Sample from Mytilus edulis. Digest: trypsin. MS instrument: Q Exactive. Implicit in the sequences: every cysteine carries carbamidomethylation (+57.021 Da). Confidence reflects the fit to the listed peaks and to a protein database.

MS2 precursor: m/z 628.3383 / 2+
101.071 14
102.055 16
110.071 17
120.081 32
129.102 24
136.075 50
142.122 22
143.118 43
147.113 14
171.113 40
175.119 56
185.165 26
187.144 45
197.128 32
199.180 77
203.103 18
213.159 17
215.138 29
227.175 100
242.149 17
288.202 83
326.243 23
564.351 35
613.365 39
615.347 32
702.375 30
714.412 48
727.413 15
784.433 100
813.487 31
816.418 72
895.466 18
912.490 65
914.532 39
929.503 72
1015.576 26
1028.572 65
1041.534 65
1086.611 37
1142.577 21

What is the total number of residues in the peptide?
Number of residues: 10.

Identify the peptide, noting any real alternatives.
LTEQGYYILR
Confidence: very strong
Alternative assignments: none

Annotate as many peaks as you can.
784.43	y_6
288.20	y_2
912.49	y_7
1041.53	y_8
175.12	y_1
136.08	imm(Y)
187.14	a_2
564.35	y_4
197.13	b_2-H2O
215.14	b_2
1142.58	y_9
895.47	y_7-NH3
102.06	imm(E)
727.41	y_5
101.07	imm(Q)

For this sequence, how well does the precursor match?
Theoretical m/z = 628.3377, thus error = +1.0 ppm.

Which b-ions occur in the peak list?
b2.